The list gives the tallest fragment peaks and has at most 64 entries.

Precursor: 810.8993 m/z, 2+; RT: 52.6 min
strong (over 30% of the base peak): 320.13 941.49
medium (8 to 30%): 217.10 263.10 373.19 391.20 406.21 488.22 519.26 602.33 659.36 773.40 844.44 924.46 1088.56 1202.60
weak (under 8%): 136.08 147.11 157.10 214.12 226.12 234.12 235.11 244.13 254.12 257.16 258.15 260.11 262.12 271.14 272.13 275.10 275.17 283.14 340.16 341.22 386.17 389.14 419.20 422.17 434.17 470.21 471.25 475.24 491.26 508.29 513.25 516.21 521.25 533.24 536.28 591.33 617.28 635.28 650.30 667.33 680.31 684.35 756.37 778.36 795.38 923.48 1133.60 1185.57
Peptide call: FDGVNFPANGPVMQK
Assignment confidence: 0.99
Monoisotopic mass: 1619.7766 Da | Precursor mass error: +4.6 ppm | Explained intensity: 75% | Bonds covered: 12 of 14 | Protein: Green fluorescent protein (Q962P9) | Order not fixed by the main ion series: F1-D2, P11-V12
Matched peaks:
- 147.11: y1
- 275.17: y2
- 406.21: y3
- 602.33: y5
- 659.36: y6
- 773.40: y7
- 844.44: y8
- 941.49: y9
- 471.25: y9²⁺
- 1088.56: y10
- 1202.60: y11
- 263.10: b2
- 320.13: b3
- 419.20: b4
- 533.24: b5
- 680.31: b6
- 257.16: y2-H2O
- 258.15: y2-NH3
- 756.37: y7-NH3
- 924.46: y9-NH3
- 1185.57: y11-NH3
- 516.21: b5-NH3
- 235.11: a2
- 391.20: a4
- 157.10: int GV
- 214.12: int VN
- 234.12: int NF-CO
- 260.11: int MQ
- 262.12: int NF
- 271.14: int GVN
- 272.13: int DGV
- 283.14: int PAN
- 340.16: int PANG
- 386.17: int DGVN
- 536.28: int PANGPV

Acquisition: Proteins were digested with trypsin. Analysis was carried out on Orbitrap Fusion Lumos.